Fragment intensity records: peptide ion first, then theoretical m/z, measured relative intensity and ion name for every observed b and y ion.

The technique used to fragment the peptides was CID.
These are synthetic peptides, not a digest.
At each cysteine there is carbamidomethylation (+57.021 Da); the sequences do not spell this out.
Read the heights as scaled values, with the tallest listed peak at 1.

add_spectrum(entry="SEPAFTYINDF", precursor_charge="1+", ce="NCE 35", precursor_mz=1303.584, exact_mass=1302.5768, m_z=[385.172, 395.156, 508.240, 532.240, 633.288, 671.304, 772.351, 796.351, 909.435, 919.420, 990.457, 1023.478, 1087.510, 1138.505, 1216.552], rel=[0.001, 0.007, 0.015, 0.015, 0.040, 0.063, 0.086, 0.130, 0.269, 0.079, 0.008, 0.094, 1.000, 0.267, 0.002], label=["b4", "y3", "y4", "b5", "b6", "y5", "y6", "b7", "b8", "y7", "y8", "b9", "y9", "b10", "y10"])

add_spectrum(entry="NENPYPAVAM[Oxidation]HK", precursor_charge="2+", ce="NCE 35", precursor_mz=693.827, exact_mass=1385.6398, m_z=[244.093, 284.172, 358.136, 385.205, 431.207, 455.188, 466.737, 502.244, 515.263, 572.284, 601.313, 618.252, 620.774, 636.806, 672.350, 715.305, 769.403, 786.342, 885.410, 932.466, 956.447, 1029.519, 1103.483, 1143.562, 1240.542], rel=[0.281, 0.023, 0.199, 0.022, 0.049, 0.046, 0.068, 0.201, 0.159, 0.474, 0.166, 0.119, 0.021, 0.047, 0.116, 0.013, 0.802, 0.018, 0.101, 0.095, 0.031, 1.000, 0.020, 0.114, 0.036], label=["b2", "y2", "b3", "y7^2+", "y3", "b4", "y8^2+", "y4", "y9^2+", "y10^2+", "y5", "b5", "b11^2+", "y11^2+", "y6", "b6", "y7", "b7", "b8", "y8", "b9", "y9", "b10", "y10", "b11"])

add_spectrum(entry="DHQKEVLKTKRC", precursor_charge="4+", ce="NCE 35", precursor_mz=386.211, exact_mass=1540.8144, m_z=[127.050, 155.086, 168.078, 179.048, 188.769, 191.079, 213.435, 231.467, 232.126, 253.093, 255.127, 269.162, 282.650, 284.152, 302.185, 319.648, 326.850, 335.150, 345.199, 346.697, 360.533, 369.182, 381.152, 387.897, 403.231, 403.239, 430.583, 452.773, 455.265, 463.245, 476.270, 489.772, 509.247, 517.295, 540.296, 564.292, 581.342, 604.343, 638.289, 645.372, 682.394, 692.387, 737.358, 805.471, 850.442], rel=[0.003, 0.015, 0.002, 0.151, 0.022, 0.028, 0.031, 0.021, 0.054, 0.602, 0.062, 0.012, 0.255, 0.047, 0.278, 0.215, 0.043, 0.121, 0.091, 0.443, 0.283, 0.798, 0.034, 0.009, 0.794, 0.794, 0.315, 1.000, 0.520, 0.287, 0.112, 0.153, 0.254, 0.499, 0.013, 0.287, 0.026, 0.014, 0.030, 0.015, 0.002, 0.063, 0.012, 0.011, 0.052], label=["b2^2+", "y3^3+", "y2^2+", "y1", "y4^3+", "b3^2+", "b5^3+", "y5^3+", "y3^2+", "b2", "b4^2+", "y6^3+", "y4^2+", "b7^3+", "y7^3+", "b5^2+", "b8^3+", "y2", "y8^3+", "y5^2+", "b9^3+", "b6^2+", "b3", "y9^3+", "b10^3+", "y6^2+", "y10^3+", "y7^2+", "b11^3+", "y3", "y11^3+", "b8^2+", "b4", "y8^2+", "b9^2+", "y4", "y9^2+", "b10^2+", "b5", "y10^2+", "b11^2+", "y5", "b6", "y6", "b7"])

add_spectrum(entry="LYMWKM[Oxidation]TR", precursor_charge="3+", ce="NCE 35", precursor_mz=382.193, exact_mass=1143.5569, m_z=[138.587, 175.119, 212.105, 276.152, 276.167, 277.155, 369.192, 408.195, 423.202, 434.712, 435.206, 485.730, 516.244, 551.297, 594.274, 722.369, 737.376, 868.417], rel=[0.001, 0.001, 0.001, 0.011, 0.011, 0.110, 0.078, 0.006, 0.014, 1.000, 1.000, 0.001, 0.470, 0.012, 0.004, 0.001, 0.005, 0.001], label=["y2^2+", "y1", "y3^2+", "y4^2+", "y2", "b2", "y5^2+", "b3", "y3", "y6^2+", "b6^2+", "b7^2+", "y7^2+", "y4", "b4", "b5", "y5", "y6"])

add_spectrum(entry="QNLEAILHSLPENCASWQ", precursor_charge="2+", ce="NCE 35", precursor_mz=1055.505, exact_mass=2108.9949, m_z=[333.156, 420.188, 491.225, 556.273, 560.311, 651.255, 669.357, 721.330, 765.298, 777.872, 782.441, 813.391, 845.914, 877.912, 889.431, 894.341, 919.500, 982.470, 991.394, 991.475, 1006.532, 1104.478, 1119.616, 1328.569, 1345.711, 1441.653, 1459.754, 1619.785, 1690.822, 1754.817, 1777.854, 1963.933], rel=[0.034, 0.027, 0.067, 0.022, 0.035, 0.106, 0.008, 0.030, 0.150, 0.096, 0.131, 0.119, 0.074, 0.069, 0.076, 0.116, 0.235, 0.200, 1.000, 1.000, 0.248, 0.555, 0.018, 0.298, 0.093, 0.025, 0.067, 0.036, 0.023, 0.009, 0.131, 0.063], label=["y2", "y3", "y4", "b5", "b10^2+", "y5", "b6", "y12^2+", "y6", "y13^2+", "b7", "y14^2+", "b15^2+", "y15^2+", "b16^2+", "y7", "b8", "b17^2+", "y8", "y17^2+", "b9", "y9", "b10", "y11", "b12", "y12", "b13", "b14", "b15", "y15", "b16", "b17"])